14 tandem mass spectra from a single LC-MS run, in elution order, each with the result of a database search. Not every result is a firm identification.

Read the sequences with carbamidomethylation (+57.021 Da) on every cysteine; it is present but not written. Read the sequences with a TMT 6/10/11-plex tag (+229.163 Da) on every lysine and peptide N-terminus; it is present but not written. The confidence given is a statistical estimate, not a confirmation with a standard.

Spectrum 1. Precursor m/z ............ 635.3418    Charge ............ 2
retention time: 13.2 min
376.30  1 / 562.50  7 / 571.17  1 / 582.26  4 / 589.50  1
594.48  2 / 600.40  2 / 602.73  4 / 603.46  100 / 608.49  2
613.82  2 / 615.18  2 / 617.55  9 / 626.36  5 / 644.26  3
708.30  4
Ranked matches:
1. ESM[Oxidation]DSVK - 0.90
Error: +0.2 ppm
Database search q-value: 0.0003
Assignments:
376.30 → y1
562.50 → y3
626.36 → precursor-H2O++
708.30 → b4

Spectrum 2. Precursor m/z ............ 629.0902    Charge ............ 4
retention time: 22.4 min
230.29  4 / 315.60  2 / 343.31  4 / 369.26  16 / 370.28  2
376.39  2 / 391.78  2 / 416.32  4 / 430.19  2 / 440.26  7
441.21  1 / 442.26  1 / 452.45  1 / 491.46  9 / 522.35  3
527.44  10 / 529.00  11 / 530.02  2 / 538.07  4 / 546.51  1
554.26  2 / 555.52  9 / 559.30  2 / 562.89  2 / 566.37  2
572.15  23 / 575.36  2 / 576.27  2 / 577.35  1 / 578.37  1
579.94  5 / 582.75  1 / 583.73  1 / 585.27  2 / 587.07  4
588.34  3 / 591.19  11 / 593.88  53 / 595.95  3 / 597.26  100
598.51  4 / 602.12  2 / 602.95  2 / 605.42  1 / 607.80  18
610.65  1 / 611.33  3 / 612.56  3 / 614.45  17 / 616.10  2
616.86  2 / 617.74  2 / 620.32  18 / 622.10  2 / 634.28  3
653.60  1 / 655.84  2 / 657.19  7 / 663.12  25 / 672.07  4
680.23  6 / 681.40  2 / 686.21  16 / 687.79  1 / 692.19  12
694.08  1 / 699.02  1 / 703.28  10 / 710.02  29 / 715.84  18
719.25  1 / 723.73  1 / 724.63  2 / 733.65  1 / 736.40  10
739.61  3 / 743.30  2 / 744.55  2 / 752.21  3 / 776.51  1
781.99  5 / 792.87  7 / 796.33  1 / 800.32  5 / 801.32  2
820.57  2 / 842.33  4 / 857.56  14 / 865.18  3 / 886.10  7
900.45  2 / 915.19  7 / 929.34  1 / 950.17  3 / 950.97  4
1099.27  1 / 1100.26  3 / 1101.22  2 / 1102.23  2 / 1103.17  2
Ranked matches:
1. KRDQEQVELEGESSAPPR - 0.99
Error: +1.2 ppm
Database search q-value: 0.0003
Assignments:
369.26 → y3
370.28 → y3 iso1
440.26 → y4
441.21 → y4 iso1
527.44 → y5
572.15 → b10+++
591.19 → b11+++
597.26 → y6-NH3
614.45 → y6
663.12 → b13+++ or b7-H2O++
672.07 → b7++
692.19 → b14+++
715.84 → b15+++ or a2
736.40 → b8++
800.32 → y8
801.32 → y8 iso1
857.56 → b10++

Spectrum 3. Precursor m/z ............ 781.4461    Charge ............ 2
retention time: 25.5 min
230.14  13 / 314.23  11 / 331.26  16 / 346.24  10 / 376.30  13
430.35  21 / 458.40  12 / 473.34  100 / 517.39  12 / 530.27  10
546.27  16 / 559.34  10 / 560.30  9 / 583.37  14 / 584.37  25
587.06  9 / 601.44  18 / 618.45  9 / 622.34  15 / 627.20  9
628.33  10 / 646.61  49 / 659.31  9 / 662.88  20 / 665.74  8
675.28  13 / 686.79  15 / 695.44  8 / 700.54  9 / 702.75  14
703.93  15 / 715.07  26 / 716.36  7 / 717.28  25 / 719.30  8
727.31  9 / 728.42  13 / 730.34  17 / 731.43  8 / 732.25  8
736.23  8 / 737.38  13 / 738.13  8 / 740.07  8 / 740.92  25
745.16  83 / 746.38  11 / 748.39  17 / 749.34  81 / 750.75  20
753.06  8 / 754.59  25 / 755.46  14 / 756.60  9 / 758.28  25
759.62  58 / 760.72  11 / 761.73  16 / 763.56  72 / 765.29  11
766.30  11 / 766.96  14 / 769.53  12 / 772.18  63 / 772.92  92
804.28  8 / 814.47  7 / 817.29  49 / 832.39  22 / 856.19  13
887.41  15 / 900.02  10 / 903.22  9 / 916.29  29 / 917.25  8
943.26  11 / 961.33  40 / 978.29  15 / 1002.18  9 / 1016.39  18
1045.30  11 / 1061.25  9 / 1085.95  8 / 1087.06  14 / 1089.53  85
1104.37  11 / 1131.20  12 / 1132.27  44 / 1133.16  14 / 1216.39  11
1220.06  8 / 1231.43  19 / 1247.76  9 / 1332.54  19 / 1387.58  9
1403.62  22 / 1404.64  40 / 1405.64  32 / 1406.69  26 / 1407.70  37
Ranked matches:
1. TVSEVSEQPK - 0.99
Error: +0.7 ppm
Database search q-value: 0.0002
Assignments:
331.26 → b1
376.30 → y1
473.34 → y2
628.33 → b4-H2O
727.31 → b5-H2O
730.34 → y4
731.43 → y4 iso1
745.16 → b5
772.18 → precursor-H2O++
804.28 → a6
814.47 → b6-H2O
817.29 → y5
832.39 → b6
916.29 → y6
917.25 → y6 iso1
943.26 → b7-H2O
961.33 → b7
1045.30 → y7
1089.53 → b8
1132.27 → y8
1133.16 → y8 iso1
1231.43 → y9

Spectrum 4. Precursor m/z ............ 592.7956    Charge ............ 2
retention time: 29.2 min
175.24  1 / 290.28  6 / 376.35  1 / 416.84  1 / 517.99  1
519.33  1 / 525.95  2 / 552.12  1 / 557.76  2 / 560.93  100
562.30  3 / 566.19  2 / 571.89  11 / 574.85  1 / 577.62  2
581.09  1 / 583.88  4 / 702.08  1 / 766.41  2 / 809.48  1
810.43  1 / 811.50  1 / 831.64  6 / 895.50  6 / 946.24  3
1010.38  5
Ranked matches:
1. EM[Oxidation]LFEDR - 0.90
Error: +1.7 ppm
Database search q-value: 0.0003
Assignments:
290.28 → y2
566.19 → y4
583.88 → precursor-H2O++
766.41 → b4
895.50 → b5
1010.38 → b6

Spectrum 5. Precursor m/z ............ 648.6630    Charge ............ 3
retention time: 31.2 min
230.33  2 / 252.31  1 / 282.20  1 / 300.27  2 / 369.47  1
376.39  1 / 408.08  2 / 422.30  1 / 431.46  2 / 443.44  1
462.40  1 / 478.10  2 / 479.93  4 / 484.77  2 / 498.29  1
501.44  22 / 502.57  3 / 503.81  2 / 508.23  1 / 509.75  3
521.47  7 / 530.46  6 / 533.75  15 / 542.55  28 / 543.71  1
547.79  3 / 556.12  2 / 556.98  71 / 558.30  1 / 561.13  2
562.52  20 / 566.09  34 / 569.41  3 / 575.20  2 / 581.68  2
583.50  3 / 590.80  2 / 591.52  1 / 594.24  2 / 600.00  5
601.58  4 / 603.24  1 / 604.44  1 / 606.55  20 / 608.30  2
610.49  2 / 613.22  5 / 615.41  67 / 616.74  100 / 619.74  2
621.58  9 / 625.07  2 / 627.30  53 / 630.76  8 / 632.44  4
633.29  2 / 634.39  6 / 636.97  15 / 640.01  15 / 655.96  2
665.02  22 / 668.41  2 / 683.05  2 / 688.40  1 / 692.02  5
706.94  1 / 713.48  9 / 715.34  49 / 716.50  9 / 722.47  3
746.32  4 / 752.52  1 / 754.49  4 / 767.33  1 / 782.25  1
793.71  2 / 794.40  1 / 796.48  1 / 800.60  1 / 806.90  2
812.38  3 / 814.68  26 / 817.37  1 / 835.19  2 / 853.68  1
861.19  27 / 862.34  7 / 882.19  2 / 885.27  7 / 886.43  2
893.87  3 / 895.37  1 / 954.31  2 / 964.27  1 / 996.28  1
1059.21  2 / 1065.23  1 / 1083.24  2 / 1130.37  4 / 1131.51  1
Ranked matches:
1. M[Oxidation]GQPSDPTAVVDPQTR - 0.99
Error: +2.6 ppm
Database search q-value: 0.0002
Assignments:
501.44 → y4
502.57 → y4 iso1
530.46 → b8++
533.75 → y10-H2O++ or y10-NH3++
542.55 → y10++
556.98 → b9-H2O++
562.52 → b3
566.09 → b9++
600.00 → y11++
606.55 → b10-H2O++
615.41 → b10++
616.74 → y5
665.02 → b11++
692.02 → y13++
713.48 → b12-H2O++
715.34 → y6
716.50 → y6 iso1
722.47 → b12++
814.68 → y7

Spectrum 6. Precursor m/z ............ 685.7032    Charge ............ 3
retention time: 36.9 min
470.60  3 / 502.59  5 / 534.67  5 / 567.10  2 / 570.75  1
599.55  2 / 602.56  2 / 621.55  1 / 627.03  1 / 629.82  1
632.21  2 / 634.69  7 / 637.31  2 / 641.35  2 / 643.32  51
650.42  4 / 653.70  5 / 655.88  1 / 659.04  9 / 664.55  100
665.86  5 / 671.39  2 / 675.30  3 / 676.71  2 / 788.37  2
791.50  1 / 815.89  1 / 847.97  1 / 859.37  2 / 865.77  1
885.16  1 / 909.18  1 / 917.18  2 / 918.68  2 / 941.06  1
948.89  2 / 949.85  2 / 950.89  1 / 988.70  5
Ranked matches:
1. KM[Oxidation]M[Oxidation]ADEALGSGLVSR - 0.90
Error: -1.4 ppm
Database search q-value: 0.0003
Assignments:
675.30 → y7

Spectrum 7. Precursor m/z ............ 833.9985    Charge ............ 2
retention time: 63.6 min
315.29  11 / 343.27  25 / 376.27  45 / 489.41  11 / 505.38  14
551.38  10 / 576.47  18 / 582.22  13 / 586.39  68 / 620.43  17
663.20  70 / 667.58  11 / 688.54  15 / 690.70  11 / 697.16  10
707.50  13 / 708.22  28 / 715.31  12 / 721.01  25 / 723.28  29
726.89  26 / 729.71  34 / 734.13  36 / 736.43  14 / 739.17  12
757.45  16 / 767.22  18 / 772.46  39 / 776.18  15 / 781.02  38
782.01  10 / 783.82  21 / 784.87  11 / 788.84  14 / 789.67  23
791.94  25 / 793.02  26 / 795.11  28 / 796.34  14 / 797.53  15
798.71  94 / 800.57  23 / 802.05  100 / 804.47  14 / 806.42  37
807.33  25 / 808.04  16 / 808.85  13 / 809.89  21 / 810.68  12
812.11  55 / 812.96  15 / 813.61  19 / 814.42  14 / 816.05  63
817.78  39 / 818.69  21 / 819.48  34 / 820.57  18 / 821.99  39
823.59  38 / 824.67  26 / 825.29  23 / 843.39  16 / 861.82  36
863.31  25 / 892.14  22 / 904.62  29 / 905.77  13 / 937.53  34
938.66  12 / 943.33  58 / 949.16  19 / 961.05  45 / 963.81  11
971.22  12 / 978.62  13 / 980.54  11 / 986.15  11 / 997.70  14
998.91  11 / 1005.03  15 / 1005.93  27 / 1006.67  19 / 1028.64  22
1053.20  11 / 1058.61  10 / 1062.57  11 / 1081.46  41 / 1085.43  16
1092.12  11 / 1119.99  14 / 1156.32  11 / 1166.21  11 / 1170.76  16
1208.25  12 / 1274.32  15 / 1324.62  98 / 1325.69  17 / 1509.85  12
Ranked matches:
1. LPAAGGGAAGEPLK - 0.99
Error: +0.3 ppm
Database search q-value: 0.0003
Assignments:
315.29 → a1
343.27 → b1
376.27 → y1
489.41 → y2
582.22 → b4
586.39 → y3
663.20 → y13++
715.31 → y4
772.46 → y5
806.42 → b8-H2O
843.39 → y6
1028.64 → y9
1081.46 → b11
1324.62 → y13
1325.69 → y13 iso1

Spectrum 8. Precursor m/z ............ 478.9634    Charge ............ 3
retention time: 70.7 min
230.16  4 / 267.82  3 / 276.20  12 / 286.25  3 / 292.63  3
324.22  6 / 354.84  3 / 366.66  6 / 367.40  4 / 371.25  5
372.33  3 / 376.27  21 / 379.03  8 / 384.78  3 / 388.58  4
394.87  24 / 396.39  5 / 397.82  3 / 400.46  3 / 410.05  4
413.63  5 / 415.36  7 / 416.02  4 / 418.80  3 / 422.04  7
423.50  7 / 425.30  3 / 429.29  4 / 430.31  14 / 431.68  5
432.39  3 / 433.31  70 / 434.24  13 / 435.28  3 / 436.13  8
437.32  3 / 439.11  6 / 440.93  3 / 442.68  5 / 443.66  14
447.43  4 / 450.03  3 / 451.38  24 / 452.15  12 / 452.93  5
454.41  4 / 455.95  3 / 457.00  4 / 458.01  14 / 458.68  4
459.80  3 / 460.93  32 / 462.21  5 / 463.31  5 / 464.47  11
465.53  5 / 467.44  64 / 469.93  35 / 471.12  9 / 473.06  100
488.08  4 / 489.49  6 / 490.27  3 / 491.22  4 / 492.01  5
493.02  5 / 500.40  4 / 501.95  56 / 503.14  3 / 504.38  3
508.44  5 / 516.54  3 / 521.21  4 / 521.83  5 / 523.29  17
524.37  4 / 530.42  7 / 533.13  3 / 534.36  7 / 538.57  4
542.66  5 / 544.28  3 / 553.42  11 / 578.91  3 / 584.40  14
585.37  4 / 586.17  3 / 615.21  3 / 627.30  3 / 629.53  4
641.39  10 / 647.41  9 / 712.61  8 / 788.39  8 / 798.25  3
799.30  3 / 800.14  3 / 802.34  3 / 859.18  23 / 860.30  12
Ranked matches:
1. AQVLM[Oxidation]LTGK - 0.99
Error: +0.1 ppm
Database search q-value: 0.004
Assignments:
376.27 → y1
394.87 → b5++
429.29 → b2
433.31 → y2
434.24 → y2 iso1
451.38 → b6++
473.06 → precursor-H2O+++
501.95 → b7++
534.36 → y3
641.39 → b4
647.41 → y4
788.39 → b5

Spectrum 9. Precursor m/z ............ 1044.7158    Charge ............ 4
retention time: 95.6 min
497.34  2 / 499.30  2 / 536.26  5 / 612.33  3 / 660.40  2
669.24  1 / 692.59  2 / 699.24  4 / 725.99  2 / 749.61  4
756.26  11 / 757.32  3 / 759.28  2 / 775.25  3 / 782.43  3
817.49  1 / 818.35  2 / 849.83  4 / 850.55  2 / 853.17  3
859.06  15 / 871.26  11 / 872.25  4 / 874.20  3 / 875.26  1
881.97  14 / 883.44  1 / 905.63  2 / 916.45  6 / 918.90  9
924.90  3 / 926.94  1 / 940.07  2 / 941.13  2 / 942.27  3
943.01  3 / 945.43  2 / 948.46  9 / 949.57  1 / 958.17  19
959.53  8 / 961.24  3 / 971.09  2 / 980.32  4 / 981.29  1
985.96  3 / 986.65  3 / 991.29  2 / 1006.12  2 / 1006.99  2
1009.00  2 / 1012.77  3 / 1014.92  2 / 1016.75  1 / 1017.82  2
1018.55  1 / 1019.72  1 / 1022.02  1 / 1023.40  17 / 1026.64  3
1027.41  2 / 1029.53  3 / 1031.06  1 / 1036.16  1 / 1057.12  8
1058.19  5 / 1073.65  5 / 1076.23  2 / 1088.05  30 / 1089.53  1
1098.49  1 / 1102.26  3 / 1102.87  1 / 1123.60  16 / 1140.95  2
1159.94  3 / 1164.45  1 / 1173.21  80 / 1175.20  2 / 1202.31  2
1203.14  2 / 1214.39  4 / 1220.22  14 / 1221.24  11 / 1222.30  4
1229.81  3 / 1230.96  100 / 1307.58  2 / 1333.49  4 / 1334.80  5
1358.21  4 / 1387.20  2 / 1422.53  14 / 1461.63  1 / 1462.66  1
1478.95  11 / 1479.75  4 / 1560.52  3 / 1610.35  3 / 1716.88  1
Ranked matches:
1. SM[Oxidation]QPGSDQNHFCQPTDVAVDPGTGAIYVSDGYCNSR - 0.98
Error: +2.0 ppm
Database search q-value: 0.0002
Assignments:
536.26 → y4
699.24 → y5
756.26 → y6
757.32 → y6 iso1
853.17 → y7-H2O
859.06 → y16++
871.26 → y7
872.25 → y7 iso1
881.97 → b13++
916.45 → y17++
948.46 → b7
949.57 → b7 iso1
958.17 → y8
1076.23 → b8
1088.05 → b17++
1123.60 → b18++
1173.21 → b19++
1220.22 → y10
1221.24 → y10 iso1
1230.96 → b20++
1333.49 → y11
1358.21 → b23++
1422.53 → b25++
1478.95 → b26++

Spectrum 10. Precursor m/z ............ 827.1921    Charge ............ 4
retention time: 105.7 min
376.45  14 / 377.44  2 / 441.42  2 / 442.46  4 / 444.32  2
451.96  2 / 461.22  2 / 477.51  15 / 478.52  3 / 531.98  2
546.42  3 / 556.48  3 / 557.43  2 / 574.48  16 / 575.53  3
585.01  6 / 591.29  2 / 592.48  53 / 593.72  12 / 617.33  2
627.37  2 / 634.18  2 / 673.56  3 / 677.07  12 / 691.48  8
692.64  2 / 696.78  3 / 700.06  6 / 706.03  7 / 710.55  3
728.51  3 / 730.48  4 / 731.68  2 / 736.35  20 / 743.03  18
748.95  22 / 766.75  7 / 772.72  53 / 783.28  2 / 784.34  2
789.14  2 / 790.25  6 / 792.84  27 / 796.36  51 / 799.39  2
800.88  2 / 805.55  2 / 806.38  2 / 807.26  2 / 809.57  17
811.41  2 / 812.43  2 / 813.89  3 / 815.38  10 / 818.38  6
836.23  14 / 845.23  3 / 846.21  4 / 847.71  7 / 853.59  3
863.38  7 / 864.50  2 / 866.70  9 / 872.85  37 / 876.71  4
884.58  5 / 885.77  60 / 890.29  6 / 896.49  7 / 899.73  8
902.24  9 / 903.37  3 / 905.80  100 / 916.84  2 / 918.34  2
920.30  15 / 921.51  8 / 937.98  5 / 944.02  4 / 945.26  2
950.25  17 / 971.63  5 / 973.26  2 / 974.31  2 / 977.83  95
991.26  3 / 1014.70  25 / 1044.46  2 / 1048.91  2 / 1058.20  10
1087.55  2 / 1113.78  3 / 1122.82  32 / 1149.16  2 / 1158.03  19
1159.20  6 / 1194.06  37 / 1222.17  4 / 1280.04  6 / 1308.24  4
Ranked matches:
1. LVPSQEETKLSVEESEAAGDGVDTK - 0.99
Error: -3.1 ppm
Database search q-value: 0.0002
Assignments:
376.45 → y1
377.44 → y1 iso1
442.46 → b2
477.51 → y2
478.52 → y2 iso1
574.48 → y3-H2O
592.48 → y3
673.56 → y4-H2O
691.48 → y4
692.64 → y4 iso1
736.35 → b9++
792.84 → b10++
809.57 → y14-H2O++
836.23 → b11++
866.70 → b6-NH3
885.77 → b12++
950.25 → b13++
1014.70 → b14++
1058.20 → b15++
1122.82 → b16++
1158.03 → b17++
1194.06 → b18++

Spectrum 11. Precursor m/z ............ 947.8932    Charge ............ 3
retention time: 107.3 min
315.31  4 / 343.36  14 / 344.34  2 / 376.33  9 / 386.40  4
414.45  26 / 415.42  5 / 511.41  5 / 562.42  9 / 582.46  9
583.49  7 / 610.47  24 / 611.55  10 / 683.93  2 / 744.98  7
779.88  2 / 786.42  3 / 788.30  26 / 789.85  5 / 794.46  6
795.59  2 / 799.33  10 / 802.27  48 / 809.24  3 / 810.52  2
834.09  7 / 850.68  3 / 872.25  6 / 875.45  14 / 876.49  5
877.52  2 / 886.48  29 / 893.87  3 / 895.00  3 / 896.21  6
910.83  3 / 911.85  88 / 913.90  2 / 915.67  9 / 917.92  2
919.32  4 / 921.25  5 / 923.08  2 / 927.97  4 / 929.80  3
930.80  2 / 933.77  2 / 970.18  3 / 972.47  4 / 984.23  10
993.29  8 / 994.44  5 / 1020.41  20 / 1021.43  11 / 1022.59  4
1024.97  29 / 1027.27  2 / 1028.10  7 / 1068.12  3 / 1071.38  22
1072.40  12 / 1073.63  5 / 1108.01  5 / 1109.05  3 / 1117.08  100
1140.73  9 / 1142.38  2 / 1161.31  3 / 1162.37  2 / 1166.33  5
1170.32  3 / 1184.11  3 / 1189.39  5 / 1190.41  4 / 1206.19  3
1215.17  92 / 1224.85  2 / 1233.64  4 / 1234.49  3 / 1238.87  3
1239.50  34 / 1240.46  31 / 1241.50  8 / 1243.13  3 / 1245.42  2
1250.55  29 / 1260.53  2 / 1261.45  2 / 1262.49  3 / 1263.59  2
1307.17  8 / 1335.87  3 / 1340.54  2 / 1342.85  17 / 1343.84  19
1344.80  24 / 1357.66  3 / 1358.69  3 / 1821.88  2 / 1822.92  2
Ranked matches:
1. LAPVPSPEPQKPAPVSPESVK - 0.99
Error: -1.5 ppm
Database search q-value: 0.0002
Assignments:
315.31 → a1
343.36 → b1
376.33 → y1
414.45 → b2
415.42 → b2 iso1
511.41 → b3
562.42 → y3
582.46 → a4
610.47 → b4
611.55 → b4 iso1
788.30 → y5
794.46 → b6
795.59 → b6 iso1
799.33 → y11++
802.27 → b11++
850.68 → b12++
875.45 → y6
876.49 → y6 iso1
886.48 → b13++
911.85 → y13++
984.23 → b15++
1020.41 → b8
1021.43 → b8 iso1
1024.97 → y15++
1068.12 → y16++
1071.38 → y8
1072.40 → y8 iso1
1117.08 → y17++
1140.73 → b18++
1166.33 → y18++
1184.11 → b19++
1215.17 → y19++
1233.64 → b20++
1239.50 → y10
1240.46 → y10 iso1
1250.55 → y20++

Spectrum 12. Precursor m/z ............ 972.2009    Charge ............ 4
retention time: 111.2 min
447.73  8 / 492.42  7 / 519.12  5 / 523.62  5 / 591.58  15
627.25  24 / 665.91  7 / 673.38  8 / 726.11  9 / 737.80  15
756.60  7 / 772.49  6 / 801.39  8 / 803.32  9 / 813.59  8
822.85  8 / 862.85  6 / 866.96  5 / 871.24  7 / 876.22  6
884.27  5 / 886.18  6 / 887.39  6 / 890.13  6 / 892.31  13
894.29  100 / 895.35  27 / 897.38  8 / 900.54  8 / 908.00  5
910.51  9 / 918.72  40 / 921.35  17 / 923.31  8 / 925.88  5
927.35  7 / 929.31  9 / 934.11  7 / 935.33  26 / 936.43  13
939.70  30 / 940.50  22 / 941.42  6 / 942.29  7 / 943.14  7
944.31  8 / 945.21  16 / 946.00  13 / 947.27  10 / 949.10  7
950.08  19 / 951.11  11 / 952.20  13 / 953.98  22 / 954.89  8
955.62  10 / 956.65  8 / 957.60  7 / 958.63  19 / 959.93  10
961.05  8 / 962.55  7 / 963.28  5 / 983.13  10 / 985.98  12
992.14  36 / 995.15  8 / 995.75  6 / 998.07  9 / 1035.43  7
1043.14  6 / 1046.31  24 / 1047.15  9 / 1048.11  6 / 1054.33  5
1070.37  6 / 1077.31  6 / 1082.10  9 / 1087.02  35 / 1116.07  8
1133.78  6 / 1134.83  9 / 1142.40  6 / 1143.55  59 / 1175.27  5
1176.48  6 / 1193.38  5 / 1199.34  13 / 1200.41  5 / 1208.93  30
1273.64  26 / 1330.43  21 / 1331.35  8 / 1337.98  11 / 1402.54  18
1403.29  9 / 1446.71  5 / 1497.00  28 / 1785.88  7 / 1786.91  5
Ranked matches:
1. LM[Oxidation]YDNTSEMPGKEDSIMEEESTPAVSDYSR - 0.95
2. LMYDNTSEM[Oxidation]PGKEDSIMEEESTPAVSDYSR - 0.05
Localization is not certain.
Error: +1.6 ppm
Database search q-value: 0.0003
Assignments, assuming the first:
447.73 → y8++
627.25 → y5
726.11 → y6
876.22 → y8-H2O
894.29 → y8
895.35 → y8 iso1
921.35 → b12++
939.70 → y23+++
958.63 → y17++
985.98 → b13++
995.15 → y9
1070.37 → b7
1087.02 → b15++
1143.55 → b16++
1193.38 → y11-H2O
1199.34 → b8
1200.41 → b8 iso1
1208.93 → b17++
1273.64 → b18++
1330.43 → b9
1331.35 → b9 iso1
1337.98 → b19++
1402.54 → b20++
1497.00 → b22++

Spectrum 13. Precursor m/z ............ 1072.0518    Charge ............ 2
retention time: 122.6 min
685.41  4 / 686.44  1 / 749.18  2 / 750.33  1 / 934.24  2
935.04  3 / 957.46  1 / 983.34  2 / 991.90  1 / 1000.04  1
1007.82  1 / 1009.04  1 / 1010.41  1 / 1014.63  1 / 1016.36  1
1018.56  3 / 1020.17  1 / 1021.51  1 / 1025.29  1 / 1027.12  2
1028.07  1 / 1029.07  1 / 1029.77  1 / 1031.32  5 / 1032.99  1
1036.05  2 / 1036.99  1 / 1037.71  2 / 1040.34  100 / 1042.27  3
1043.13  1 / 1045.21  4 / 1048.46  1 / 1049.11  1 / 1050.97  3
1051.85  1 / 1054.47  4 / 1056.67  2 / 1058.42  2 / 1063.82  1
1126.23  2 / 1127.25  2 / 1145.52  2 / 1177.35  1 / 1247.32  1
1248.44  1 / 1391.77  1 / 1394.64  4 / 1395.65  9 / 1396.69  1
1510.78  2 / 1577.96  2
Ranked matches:
1. TGM[Oxidation]VDFALESGGGSILSTR - 0.60
Assignments:
749.18 → b5
750.33 → b5 iso1
1045.21 → y11-H2O
1394.64 → y14

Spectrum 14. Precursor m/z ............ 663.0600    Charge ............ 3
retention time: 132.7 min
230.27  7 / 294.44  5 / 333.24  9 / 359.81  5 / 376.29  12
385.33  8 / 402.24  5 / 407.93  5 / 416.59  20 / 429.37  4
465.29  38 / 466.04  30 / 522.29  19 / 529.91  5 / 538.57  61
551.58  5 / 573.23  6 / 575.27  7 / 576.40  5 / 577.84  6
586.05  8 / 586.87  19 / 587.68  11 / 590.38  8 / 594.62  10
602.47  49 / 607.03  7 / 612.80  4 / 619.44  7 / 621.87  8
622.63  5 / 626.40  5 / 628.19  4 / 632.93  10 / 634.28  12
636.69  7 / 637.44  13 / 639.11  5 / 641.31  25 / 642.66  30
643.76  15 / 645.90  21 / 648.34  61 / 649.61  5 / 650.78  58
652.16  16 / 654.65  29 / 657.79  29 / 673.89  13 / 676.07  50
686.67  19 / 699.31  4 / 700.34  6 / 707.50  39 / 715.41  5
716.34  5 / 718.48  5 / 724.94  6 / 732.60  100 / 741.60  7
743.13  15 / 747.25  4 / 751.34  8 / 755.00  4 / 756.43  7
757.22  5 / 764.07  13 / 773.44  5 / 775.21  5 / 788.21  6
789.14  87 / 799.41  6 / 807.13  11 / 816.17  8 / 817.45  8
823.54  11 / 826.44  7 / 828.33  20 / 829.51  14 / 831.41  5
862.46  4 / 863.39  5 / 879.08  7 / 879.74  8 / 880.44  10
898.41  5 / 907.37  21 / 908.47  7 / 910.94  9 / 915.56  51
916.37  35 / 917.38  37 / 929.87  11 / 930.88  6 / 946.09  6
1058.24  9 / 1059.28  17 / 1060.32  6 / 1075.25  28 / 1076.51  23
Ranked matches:
1. KVQDLEQLIESAR - 0.90
Error: +3.3 ppm
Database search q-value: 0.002
Assignments:
333.24 → y3
465.29 → b4++
529.91 → y9++
575.27 → y5
650.78 → b7++
686.67 → b2
828.33 → b10++
907.37 → b12++

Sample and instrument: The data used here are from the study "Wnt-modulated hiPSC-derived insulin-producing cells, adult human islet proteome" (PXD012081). Sample source (organism): Homo sapiens. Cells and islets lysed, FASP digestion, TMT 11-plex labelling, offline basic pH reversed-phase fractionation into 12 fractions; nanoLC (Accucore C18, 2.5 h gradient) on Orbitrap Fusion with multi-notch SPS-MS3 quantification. Proteolysis: trypsin. Setup: Orbitrap Fusion, CID. Fragment masses are of low resolution, good to about 0.5 m/z.